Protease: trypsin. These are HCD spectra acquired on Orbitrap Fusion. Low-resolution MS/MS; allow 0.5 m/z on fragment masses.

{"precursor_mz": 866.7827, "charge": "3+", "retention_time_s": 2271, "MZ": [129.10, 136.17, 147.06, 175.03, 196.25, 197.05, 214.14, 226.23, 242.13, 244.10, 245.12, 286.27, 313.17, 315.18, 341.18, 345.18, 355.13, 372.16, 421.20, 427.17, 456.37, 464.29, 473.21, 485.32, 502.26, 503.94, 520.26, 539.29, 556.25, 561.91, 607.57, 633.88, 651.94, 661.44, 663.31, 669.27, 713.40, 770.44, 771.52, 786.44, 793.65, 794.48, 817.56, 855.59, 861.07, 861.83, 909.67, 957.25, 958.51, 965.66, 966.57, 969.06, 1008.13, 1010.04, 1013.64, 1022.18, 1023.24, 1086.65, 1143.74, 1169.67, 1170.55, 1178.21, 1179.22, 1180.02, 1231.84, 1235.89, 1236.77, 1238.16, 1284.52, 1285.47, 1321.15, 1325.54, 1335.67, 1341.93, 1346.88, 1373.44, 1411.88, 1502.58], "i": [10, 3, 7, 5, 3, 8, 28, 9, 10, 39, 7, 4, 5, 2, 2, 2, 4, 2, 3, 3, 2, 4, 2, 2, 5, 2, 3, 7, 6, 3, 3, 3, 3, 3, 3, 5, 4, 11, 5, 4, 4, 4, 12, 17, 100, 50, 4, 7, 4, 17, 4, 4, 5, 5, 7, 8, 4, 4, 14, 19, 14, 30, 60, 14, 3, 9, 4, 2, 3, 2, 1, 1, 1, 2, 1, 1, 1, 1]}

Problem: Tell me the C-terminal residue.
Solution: The residue is lysine (K).

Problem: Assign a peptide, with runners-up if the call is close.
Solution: QIANEIPVSSNRRDEYGLPSQPK
Confidence: 0.98

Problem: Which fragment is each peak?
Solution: 129.10 y(1)-H2O | 136.17 immonium Y | 147.06 y(1) | 214.14 a(2) | 226.23 y(2)-H2O | 242.13 b(2) | 244.10 y(2) | 313.17 b(3) | 355.13 y(3)-NH3 | 372.16 y(3) | 427.17 b(4) | 855.59 b(15)^2 | 861.07 p-H2O^3 | 965.66 y(17)^2 or b(17)^2 | 1022.18 y(18)^2 or b(18)^2 | 1086.65 y(19)^2 | 1143.74 y(20)^2 | 1178.21 b(21)^2 | 1179.22 y(21)^2 | 1235.89 y(22)^2